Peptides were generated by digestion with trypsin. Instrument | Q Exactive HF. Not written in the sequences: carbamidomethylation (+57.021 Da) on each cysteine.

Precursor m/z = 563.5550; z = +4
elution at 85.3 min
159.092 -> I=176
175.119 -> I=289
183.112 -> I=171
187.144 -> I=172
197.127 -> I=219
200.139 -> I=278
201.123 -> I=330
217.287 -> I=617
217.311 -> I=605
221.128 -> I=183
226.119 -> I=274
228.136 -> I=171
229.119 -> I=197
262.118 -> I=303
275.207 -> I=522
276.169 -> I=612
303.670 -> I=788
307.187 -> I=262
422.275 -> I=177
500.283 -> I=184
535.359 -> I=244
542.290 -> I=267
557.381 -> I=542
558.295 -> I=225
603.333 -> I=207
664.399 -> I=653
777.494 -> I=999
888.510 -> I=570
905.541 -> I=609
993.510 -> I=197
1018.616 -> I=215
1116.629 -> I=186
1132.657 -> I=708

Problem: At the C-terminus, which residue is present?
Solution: K, that is, lysine.

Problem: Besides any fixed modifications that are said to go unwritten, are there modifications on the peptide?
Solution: Nope.

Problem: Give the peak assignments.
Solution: y2 +KK at 275.207 | y3 +F at 422.275 | y4 +L at 535.359 | y5 +E at 664.399 | y6 +L at 777.494 | y7 +Q at 905.541 | y8 +I at 1018.616 | y9 +N at 1132.657 | b2 +IN at 228.136 | b5 +KDA at 542.290 | y7-NH3 at 888.510 | a2 at 200.139 | int. FN at 262.118 | int. FK at 276.169

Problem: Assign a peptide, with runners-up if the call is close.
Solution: INKDAVDDTFNIQLELFKK (0.99)